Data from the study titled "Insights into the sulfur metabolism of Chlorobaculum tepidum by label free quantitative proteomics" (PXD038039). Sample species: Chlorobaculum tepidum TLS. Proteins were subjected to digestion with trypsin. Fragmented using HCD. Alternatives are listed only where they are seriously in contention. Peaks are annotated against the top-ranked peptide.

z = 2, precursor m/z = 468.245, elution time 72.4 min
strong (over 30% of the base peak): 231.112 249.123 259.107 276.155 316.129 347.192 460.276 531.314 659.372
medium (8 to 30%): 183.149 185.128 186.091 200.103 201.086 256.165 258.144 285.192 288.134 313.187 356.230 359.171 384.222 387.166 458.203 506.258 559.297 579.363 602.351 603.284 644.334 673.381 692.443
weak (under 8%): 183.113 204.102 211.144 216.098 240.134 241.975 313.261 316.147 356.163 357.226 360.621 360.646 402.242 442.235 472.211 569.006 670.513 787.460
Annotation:
| m/z | ion |
|---|---|
| 185.13 | int(AL) |
| 200.10 | int(GAA) |
| 201.09 | int(AE) |
| 249.12 | a2 |
| 256.17 | int(AAL) |
| 258.14 | y2-H2O |
| 259.11 | b2-H2O |
| 276.16 | y2 |
| 313.19 | int(GAAL) |
| 316.13 | b3-H2O |
| 347.19 | y3 |
| 387.17 | b4-H2O |
| 458.20 | b5-H2O |
| 460.28 | y4 |
| 531.31 | y5 |
| 602.35 | y6 |
| 659.37 | y7 |
Call: EFGAALAEK 0.99
Modifications: none
Elemental formula: C42H66N10O14
Bond coverage: 6 of 8
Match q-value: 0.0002
Species: Chlorobaculum tepidum
Precursor neutral mass: 934.475 Da
Stretches of unproven order: E1-F2, E8-K9